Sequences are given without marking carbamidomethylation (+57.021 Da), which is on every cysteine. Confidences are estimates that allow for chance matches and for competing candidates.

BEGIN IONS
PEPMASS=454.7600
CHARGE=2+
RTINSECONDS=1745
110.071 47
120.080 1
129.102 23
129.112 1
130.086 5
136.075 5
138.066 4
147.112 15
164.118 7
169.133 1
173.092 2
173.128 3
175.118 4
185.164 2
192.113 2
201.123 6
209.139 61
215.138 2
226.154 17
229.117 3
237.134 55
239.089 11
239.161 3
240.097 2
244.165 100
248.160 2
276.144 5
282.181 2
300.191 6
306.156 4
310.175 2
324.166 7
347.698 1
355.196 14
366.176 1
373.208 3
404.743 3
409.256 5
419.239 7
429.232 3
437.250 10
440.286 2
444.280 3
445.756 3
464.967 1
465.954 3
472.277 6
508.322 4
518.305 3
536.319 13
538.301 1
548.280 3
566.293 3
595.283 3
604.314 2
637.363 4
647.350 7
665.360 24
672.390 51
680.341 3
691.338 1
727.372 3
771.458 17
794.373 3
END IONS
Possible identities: {"HVSIVEPK": 0.90}
PTMs: none
Formula: C41H69N11O12
Monoisotopic mass: 907.5127 Da
Mass error: -8.0 ppm
Protein's organism: Homo sapiens
Observed mass: 907.505 Da
Order taken from the database: none
Fragment assignments: immonium H (110.071), y1-H2O (129.102), y1-NH3 (130.086), y1 (147.112), SI-CO internal (173.128), SI internal (201.123), a2 (209.139), y2-H2O (226.154), VE internal (229.117), b2 (237.134), y2 (244.165), VSI-H2O internal (282.181), VSI internal (300.191), b3-H2O (306.156), b3 (324.166), y3-H2O (355.196), y3 (373.208), a4 (409.256), b4-H2O (419.239), SIVE internal (429.232), b4 (437.250), precursor-H2O 2+ (445.756), y4 (472.277), a5 (508.322), b5-H2O (518.305), b5 (536.319), a6 (637.363), b6-H2O (647.350), b6 (665.360), y6 (672.390), y7 (771.458)

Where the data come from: This sample is of Homo sapiens origin. Peptides were fragmented with HCD.